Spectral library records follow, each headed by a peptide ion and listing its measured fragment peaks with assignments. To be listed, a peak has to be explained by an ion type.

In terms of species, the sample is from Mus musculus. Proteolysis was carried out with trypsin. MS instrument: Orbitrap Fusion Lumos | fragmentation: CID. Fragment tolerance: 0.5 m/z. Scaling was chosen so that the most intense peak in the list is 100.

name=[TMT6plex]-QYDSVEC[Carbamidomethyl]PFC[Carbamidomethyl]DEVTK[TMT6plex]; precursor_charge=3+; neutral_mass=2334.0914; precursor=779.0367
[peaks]
376.20/34 y1;
476.24/10 b6^2;
477.32/100 y2;
478.25/18 y2+i;
576.39/28 y3;
612.92/41 y8^2;
678.34/13 b9^2;
692.96/39 y9^2;
705.47/10 y4;
723.37/6 b4;
757.51/13 y10^2;
820.47/13 y5;
822.45/26 b5;
823.44/6 b5+i;
880.58/46 b12^2;
908.25/8 y13^2;
930.04/89 b13^2;
951.47/43 b6;
952.51/15 b6+i;
971.40/9 b14-H2O^2;
980.62/78 b14^2 or y6;
1093.49/7 b7-H2O;
1111.45/63 b7;
1112.50/26 b7+i;
1224.62/8 y8;
1225.72/6 y8+i;
1355.55/15 b9
Assignment confidence: 99%

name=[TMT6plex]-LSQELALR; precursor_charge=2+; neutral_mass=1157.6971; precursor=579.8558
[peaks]
175.00/13 y1;
271.14/10 y2-NH3;
315.21/13 a1;
342.19/11 y3-NH3;
343.20/19 b1;
436.26/8 b6^2;
472.24/43 y4;
570.75/58 precursor-H2O^2;
687.46/100 b4;
688.41/12 b4+i;
772.42/13 a5;
800.43/46 b5;
816.41/45 y7;
817.44/9 y7+i;
871.43/70 b6;
872.44/19 b6+i;
984.58/47 b7;
985.51/10 b7+i
Assignment confidence: 95%

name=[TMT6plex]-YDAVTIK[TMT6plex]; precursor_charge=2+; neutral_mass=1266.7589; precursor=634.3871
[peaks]
365.21/7 a1;
376.20/58 y1;
377.19/9 y1+i;
393.15/17 b1;
489.35/25 y2;
508.26/100 b2;
509.22/14 b2+i;
551.36/8 a3;
579.24/36 b3;
590.36/59 y3;
591.40/13 y3+i;
625.49/30 precursor-H2O^2;
678.38/39 b4;
679.28/8 b4+i;
689.43/23 y4;
760.49/92 y5;
779.36/25 b5;
780.36/8 b5+i;
874.57/16 b6-H2O;
875.52/40 y6;
876.55/9 y6+i;
892.48/26 b6;
893.54/7 b6+i
Assignment confidence: 99%

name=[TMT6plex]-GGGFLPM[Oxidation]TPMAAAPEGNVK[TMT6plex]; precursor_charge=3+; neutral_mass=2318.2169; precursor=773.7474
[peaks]
376.28/20 y1;
436.70/27 y6^2;
646.31/9 y4;
653.24/37 b11^2;
661.35/34 b5;
662.48/13 b5+i;
689.00/82 b12^2;
715.35/20 b13-H2O^2;
724.52/88 b13^2;
872.50/100 y6;
873.48/36 y6+i;
905.53/9 b7;
943.53/18 y7;
972.67/22 b18^2;
1006.47/13 b8;
1014.49/11 y8
Assignment confidence: 98%

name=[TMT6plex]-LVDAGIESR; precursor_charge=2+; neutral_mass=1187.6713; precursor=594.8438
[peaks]
245.04/3 y2-NH3;
262.06/44 y2;
315.25/7 a1;
343.19/18 b1;
442.24/10 b2;
557.29/100 b3;
558.30/18 b3+i;
585.93/30 precursor-H2O^2;
628.31/5 b4;
632.29/99 y6;
633.22/18 y6+i;
685.35/14 b5;
686.25/4 b5+i;
747.36/12 y7;
798.46/19 b6;
799.44/7 b6+i;
846.40/25 y8;
847.35/6 y8+i;
927.51/61 b7;
928.45/18 b7+i;
1014.53/9 b8
Assignment confidence: 99%